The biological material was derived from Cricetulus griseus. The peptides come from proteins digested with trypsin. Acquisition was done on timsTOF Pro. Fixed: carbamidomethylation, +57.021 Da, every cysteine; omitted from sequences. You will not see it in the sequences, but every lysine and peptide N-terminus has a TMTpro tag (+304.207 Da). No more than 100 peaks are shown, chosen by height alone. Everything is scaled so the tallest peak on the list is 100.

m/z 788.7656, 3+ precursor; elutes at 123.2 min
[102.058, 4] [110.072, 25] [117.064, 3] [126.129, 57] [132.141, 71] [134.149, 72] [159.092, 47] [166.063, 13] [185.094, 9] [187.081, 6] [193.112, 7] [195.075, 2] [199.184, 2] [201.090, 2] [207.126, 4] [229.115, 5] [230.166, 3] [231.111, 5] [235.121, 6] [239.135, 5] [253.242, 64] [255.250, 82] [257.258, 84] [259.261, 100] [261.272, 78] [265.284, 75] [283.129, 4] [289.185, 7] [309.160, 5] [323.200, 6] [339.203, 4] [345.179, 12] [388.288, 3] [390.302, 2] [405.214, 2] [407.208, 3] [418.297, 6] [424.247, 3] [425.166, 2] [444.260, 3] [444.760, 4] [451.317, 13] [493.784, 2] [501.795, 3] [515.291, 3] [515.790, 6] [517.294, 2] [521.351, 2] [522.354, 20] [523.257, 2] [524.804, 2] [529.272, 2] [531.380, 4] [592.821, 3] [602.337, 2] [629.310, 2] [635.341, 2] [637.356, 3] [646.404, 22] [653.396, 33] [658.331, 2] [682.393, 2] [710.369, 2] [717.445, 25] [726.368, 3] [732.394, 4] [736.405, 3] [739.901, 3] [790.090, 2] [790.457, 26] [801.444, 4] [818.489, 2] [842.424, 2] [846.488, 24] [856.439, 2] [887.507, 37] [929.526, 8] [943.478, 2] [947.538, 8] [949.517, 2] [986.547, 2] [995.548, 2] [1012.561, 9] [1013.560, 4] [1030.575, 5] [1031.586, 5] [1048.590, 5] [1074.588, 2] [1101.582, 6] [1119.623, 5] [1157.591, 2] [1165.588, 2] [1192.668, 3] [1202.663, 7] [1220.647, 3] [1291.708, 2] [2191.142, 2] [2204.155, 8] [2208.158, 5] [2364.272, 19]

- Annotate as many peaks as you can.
  y1 +K 451.317
y2 +A 522.354
y3 +M 653.396
y4 +H 790.457
y5 +P 887.507
y5^2+ 444.260
b1 +L 418.297
b2 +I 531.380
b3 +D 646.404
b4 +A 717.445
b5 +E 846.488
b6 +T 947.538
b7 +T 1048.590
b8 +A 1119.623
b9 +T 1220.647
b10 +A 1291.708
b13^2+ +WPH 856.439
b6-H2O 929.526
b7-H2O 1030.575
b9-H2O 1202.663
a1 390.302
a5 818.489
a9 1192.668
precursor 2364.272
internal TATA 345.179
imm(H) 110.072
imm(W) 159.092
reporter ion 126.129
reporter ion 132.141
reporter ion 134.149
b7-H2O isotope 1031.586

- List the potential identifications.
  LIDAETTATAWPHMAK
Conf.: 99%

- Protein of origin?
  Triokinase/FMN cyclase (Tkfc, G3II70), residues 326 to 341; it is shared, with other genes numbering 1.

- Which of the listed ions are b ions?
  b1, b2, b3, b4, b5, b6, b7, b8, b9, b10 and b13.

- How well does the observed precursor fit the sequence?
  The m/z calculates to 788.7674, so the error is -2.3 ppm.

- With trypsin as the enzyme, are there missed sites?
  No missed sites.